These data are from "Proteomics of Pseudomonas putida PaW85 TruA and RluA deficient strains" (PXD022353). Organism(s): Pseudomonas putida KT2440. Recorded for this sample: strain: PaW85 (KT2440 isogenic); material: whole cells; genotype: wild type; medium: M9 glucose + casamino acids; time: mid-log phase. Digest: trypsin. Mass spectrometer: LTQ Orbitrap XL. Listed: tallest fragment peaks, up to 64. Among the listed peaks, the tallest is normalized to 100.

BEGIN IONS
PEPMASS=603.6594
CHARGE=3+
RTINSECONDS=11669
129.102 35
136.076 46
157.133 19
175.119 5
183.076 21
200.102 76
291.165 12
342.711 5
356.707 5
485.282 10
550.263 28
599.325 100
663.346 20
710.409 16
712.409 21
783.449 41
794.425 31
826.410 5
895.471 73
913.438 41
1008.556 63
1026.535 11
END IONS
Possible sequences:
* RSLQNIALSYLMQSGK | 99%
Modified residues: none; Molecular formula: C78H133N23O24S; Precursor error: -2.8 ppm; Intensity explained: 59%; Bond coverage: 9 of 15; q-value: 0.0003; From protein: Aminopeptidase N (pepN, Q88LB8); Residues: 692-707
Fragment annotation:
129.102 → y1-H2O
136.076 → Y immonium
291.165 → y3
356.707 → b6^2
485.282 → b4
550.263 → y5
599.325 → b5
663.346 → y6
712.409 → b6
783.449 → b7
794.425 → b14-H2O^2
826.410 → y7
913.438 → y8
1026.535 → y9